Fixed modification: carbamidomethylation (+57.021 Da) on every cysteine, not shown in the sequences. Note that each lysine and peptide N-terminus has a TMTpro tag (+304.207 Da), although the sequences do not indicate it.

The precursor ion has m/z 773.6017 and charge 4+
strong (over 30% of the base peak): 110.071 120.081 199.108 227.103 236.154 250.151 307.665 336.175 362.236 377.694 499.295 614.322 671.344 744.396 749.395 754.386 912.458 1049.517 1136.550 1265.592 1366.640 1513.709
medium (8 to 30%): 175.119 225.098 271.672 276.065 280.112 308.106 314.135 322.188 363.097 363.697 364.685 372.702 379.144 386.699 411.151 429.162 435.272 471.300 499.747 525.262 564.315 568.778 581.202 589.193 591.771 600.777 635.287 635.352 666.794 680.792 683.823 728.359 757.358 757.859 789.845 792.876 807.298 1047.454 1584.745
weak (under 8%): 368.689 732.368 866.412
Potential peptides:
- GHDGTPESDCFAFTESHYNAELFR: 99%
Modified residues: only the fixed ones | Chemical formula: C129[13C]7H192N34[15N]2O45S | Calculated monoisotopic mass: 3090.3739 Da | Precursor mass error: +1.2 ppm | Explained intensity: 86% | Backbone bonds with an ion: 21 of 23 | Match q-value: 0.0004 | Taxon: Homo sapiens | Observed mass: 3090.378 Da
Peak annotations:
m/z 110.071: imm H
m/z 120.081: imm F
m/z 175.119: y1
m/z 199.108: int(TP)
m/z 225.098: int(SH)
m/z 227.103: int(PE)
m/z 250.151: b2^2+
m/z 276.065: int(DC)
m/z 280.112: int(CF-CO)
m/z 307.665: b3^2+
m/z 308.106: int(CF)
m/z 314.135: int(PES)
m/z 322.188: y2
m/z 336.175: b4^2+
m/z 362.236: b1
m/z 363.097: int(SDC)
m/z 377.694: b5-H2O^2+
m/z 379.144: int(CFA)
m/z 386.699: b5^2+
m/z 429.162: int(PESD)
m/z 435.272: y3
m/z 471.300: a2
m/z 499.295: b2
m/z 499.747: b7^2+
m/z 525.262: y8^2+
m/z 564.315: y4
m/z 568.778: y9^2+
m/z 589.193: int(PESDC)
m/z 591.771: b9-H2O^2+
m/z 600.777: b9^2+
m/z 614.322: b3
m/z 635.352: y5
m/z 671.344: b4
m/z 680.792: b10^2+
m/z 683.823: y11^2+
m/z 732.368: y6-NH3
m/z 749.395: y6
m/z 754.386: b5-H2O
m/z 757.358: y12^2+
m/z 757.859: y12^2+ M+1
m/z 789.845: b12^2+
m/z 792.876: y13^2+
m/z 866.412: y14^2+
m/z 912.458: y7
m/z 1047.454: y17^2+
m/z 1049.517: y8
m/z 1136.550: y9
m/z 1265.592: y10
m/z 1366.640: y11
m/z 1513.709: y12
m/z 1584.745: y13

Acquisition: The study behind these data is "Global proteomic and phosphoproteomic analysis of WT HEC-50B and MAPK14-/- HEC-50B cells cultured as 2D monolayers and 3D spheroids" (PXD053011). The sample derives from Homo sapiens. The sample: strain: HEC-50B; material: cells; time: 12 days culture; extract: phosphopeptides (Fe-NTA enrichment); mixed conditions: wild type and MAPK14 knockout, 2D monolayer and 3D spheroid; fraction: 2. Digestion of the proteins employed trypsin. Spectra were acquired by HCD fragmentation; the instrument was Orbitrap Exploris 480.